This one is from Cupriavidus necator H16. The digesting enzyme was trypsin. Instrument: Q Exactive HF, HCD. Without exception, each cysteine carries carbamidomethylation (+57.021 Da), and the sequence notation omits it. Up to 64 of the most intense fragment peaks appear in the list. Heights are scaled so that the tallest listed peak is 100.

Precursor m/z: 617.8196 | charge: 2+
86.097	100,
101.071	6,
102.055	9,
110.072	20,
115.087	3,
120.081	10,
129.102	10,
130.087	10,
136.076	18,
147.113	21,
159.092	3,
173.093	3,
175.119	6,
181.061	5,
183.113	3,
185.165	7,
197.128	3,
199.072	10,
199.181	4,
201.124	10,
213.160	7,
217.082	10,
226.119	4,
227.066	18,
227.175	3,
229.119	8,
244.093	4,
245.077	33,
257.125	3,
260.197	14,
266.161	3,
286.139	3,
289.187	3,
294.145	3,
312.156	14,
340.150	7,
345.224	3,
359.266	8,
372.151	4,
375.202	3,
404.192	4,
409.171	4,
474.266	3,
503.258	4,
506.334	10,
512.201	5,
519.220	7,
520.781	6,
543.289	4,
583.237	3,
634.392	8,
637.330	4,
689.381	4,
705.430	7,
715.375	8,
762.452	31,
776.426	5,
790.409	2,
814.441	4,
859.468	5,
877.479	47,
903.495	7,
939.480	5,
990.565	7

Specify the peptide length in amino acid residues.
A total of 11 residues.

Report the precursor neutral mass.
Taking the proton mass 1.00728 off the m/z and then multiplying by 2 gives 1233.625 Da.

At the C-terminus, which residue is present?
Lysine [K].

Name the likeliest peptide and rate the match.
EDIN(+0.98)GAQFVIK, 99%

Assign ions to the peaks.
147.113: y1
260.197: y2
359.266: y3
506.334: y4
634.392: y5
705.430: y6
762.452: y7
877.479: y8
990.565: y9
245.077: b2
129.102: y1-H2O
130.087: y1-NH3
227.066: b2-H2O
340.150: b3-H2O
512.201: b5-H2O
583.237: b6-H2O
102.055: a1
217.082: a2
185.165: int. VI-CO
201.124: int. DI-CO
213.160: int. VI
229.119: int. DI
244.093: int. N(+0.98)GA
257.125: int. GAQ
286.139: int. IN(+0.98)G
372.151: int. N(+0.98)GAQ
375.202: int. QFV
404.192: int. GAQF
86.097: L/I immonium
101.071: Q immonium
120.081: F immonium